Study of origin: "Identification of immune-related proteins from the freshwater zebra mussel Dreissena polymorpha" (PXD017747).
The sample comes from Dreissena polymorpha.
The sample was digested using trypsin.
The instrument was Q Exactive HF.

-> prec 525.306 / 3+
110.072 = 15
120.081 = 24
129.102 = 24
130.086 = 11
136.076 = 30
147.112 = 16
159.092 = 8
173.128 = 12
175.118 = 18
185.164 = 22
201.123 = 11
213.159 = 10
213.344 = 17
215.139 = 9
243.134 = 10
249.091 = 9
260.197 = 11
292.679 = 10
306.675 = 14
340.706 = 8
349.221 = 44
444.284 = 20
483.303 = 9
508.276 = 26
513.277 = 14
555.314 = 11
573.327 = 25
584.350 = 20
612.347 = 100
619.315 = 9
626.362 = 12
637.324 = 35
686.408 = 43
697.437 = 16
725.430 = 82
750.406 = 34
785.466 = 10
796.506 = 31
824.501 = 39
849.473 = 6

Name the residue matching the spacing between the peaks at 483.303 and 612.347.
A residue mass of 129.043, that of glutamate (E), matches the observed gap of 129.044.

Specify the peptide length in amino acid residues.
Residue count: 13.

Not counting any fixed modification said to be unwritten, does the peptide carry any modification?
Yes, the peptide has oxidation on M11.

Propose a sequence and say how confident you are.
VLRNELVIETM(+15.99)LK (85%); or VIRNELVIETM(+15.99)LK (10%)

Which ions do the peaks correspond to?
{"y1-H2O+": 129.102, "y1-NH3+": 130.086, "y1+": 147.112, "a2+": 185.164, "b2+": 213.159, "internal-EL-CO": 215.139, "internal-EL": 243.134, "internal-TM(+15.99)": 249.091, "y2+": 260.197, "b5++": 306.675, "y4-CH4SO+": 444.284, "b4+": 483.303, "y4+": 508.276, "internal-LRNE": 513.277, "y5-CH4SO+": 573.327, "a5+": 584.350, "b5+": 612.347, "y5-H2O+": 619.315, "y5+": 637.324, "y6-CH4SO+": 686.408, "a6+": 697.437, "b6+": 725.430, "y6+": 750.406, "a7+": 796.506, "b7+": 824.501, "y7+": 849.473}